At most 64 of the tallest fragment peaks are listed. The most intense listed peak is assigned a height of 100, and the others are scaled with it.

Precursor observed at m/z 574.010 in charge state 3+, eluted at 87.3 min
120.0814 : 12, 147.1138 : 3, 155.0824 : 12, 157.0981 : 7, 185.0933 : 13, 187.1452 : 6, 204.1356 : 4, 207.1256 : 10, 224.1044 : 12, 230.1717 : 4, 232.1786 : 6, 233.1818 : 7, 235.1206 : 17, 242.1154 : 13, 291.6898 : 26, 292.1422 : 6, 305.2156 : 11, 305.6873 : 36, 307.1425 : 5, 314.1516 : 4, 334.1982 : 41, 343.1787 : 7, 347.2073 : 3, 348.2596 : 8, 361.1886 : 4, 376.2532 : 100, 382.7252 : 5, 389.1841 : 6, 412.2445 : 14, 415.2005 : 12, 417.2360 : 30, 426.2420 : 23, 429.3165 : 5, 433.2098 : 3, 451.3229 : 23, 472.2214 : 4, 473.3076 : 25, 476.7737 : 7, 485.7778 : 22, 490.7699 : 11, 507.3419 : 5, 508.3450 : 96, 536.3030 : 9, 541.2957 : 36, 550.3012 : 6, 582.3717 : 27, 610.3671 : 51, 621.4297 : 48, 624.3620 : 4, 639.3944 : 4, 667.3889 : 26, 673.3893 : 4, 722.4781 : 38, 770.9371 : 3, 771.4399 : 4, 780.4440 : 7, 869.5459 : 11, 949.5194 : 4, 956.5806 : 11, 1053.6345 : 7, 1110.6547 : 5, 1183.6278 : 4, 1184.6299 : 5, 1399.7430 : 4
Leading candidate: [TMTpro]-APHGPSFTIGK[TMTpro] - 99%
Modified residues: a TMTpro tag on the N-terminus and a TMTpro tag on K11
Elemental formula: C67[13C]14H128N16[15N]4O20
Calculated monoisotopic mass: 1718.9965 Da
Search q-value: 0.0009
Protein: Glutamate receptor ionotropic, NMDA 2A (Grin2a, P35436)
Labelled peaks: 451.3229: y1, 508.3450: y2, 621.4297: y3, 722.4781: y4, 869.5459: y5, 956.5806: y6, 1053.6345: y7, 1110.6547: y8, 624.3620: y9²⁺, 376.2532: b1, 473.3076: b2, 610.3671: b3, 305.6873: b3²⁺, 667.3889: b4, 334.1982: b4²⁺, 382.7252: b5²⁺, 426.2420: b6²⁺, 550.3012: b8²⁺, 417.2360: b6-H2O²⁺, 490.7699: b7-H2O²⁺, 541.2957: b8-H2O²⁺, 348.2596: a1, 582.3717: a3, 639.3944: a4, 155.0824: GP internal, 157.0981: PS-CO internal, 185.0933: PS internal, 207.1256: PH-CO internal, 224.1044: GPS-H2O internal, 235.1206: PH internal, 242.1154: GPS internal, 292.1422: PHG internal, 389.1841: GPSF internal, 433.2098: PSFT internal, 120.0814: immonium F, 305.2156: whole tag

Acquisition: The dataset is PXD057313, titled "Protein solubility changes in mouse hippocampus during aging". The sample under study is from Mus musculus. Conditions of this sample: run type: fraction series; material: hippocampus; fraction: 12. The digest was prepared with trypsin. The mass spectrometer used was Orbitrap Exploris 480, with HCD as the fragmentation method.